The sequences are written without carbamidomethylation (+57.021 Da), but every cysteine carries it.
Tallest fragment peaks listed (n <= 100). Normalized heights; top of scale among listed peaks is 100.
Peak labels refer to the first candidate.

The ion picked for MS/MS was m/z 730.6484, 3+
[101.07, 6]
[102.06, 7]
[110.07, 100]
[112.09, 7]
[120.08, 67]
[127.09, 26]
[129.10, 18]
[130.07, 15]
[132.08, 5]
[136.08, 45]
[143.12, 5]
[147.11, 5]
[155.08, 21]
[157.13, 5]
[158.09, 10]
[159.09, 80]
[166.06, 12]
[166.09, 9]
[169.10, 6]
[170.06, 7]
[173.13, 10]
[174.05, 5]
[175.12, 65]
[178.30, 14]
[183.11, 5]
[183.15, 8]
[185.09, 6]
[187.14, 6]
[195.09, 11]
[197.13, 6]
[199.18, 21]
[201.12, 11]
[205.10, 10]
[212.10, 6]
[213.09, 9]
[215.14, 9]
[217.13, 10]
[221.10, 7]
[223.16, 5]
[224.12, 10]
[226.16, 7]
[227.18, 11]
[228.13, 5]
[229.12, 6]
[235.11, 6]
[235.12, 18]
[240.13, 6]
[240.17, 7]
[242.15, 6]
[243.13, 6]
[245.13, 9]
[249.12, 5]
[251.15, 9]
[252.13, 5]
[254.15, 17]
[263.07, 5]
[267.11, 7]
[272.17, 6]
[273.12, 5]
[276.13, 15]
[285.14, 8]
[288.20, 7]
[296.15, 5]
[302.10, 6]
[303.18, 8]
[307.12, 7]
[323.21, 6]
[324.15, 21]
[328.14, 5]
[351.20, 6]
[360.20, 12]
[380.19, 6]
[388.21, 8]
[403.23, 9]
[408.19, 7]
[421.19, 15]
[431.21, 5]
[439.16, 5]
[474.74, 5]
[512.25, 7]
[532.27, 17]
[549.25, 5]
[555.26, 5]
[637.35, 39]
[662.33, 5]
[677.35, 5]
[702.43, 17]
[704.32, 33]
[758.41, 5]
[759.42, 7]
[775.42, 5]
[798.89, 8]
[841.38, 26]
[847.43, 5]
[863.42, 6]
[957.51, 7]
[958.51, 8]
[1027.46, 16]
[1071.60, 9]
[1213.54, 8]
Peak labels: {"y1 +R": 175.12, "y3 +ID": 403.23, "y4 +E": 532.27, "y6 +GD": 704.32, "y7 +H": 841.38, "y7++": 421.19, "y8 +W": 1027.46, "y9 +W": 1213.54, "b2 +WH": 324.15, "y1-NH3": 158.09, "y2-NH3": 273.12, "a2": 296.15, "internal-GDE": 302.10, "internal-PFW": 431.21, "internal-HGDE": 439.16, "imm E": 102.06, "imm H": 110.07, "imm R-NH3": 112.09, "imm F": 120.08, "imm W": 159.09}
Possible identities:
* WHM(ox)DFPFWWHGDEIDR 0.98
Elemental formula: C104H128N26O26S | Mass error: +0.9 ppm | Intensity explained: 41% | Backbone bonds with an ion: 8 of 15 | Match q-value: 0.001 | Order taken from the database: W1-H2, M3-F7, G11-D12, I14-D15

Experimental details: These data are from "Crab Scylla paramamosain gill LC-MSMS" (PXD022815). Taxon: Scylla paramamosain. The proteins underwent trypsin digestion. The instrument in this experiment was Orbitrap Fusion Lumos; ions were fragmented by HCD.